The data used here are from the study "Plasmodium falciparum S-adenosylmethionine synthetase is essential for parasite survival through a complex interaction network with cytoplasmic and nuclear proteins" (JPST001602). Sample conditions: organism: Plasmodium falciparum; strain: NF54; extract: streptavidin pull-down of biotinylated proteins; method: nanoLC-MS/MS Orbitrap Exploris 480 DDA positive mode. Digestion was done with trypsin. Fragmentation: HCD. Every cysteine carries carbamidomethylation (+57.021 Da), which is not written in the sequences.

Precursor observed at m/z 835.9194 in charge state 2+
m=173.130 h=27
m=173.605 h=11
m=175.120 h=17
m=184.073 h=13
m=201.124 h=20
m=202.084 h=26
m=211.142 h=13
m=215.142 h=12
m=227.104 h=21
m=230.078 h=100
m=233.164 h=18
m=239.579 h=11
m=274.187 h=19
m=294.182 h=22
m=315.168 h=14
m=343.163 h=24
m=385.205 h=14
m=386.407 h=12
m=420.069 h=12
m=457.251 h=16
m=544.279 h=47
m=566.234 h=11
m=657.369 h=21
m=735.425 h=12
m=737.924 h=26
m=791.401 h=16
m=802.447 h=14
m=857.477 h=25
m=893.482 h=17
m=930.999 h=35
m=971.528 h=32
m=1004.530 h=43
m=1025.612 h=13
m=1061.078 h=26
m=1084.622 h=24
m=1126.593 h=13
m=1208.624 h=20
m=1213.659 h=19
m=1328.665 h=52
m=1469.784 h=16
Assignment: NDIDELNSLISYFK
Certainty: very high, 99%
Modifications: none
Theoretical neutral mass: 1669.8199 Da
Precursor error: +2.6 ppm
Explained intensity: 52%
Bond coverage: 10 of 13
Observed mass: 1669.824 Da
Explained peaks: y2 at 294.182; y3 at 457.251; y4 at 544.279; y5 at 657.369; y7 at 857.477; y8 at 971.528; y9 at 1084.622; y10 at 1213.659; y11 at 1328.665; b2 at 230.078; b3 at 343.163; a2 at 202.084; a3 at 315.168; int(SL-CO) at 173.130; int(SL) at 201.124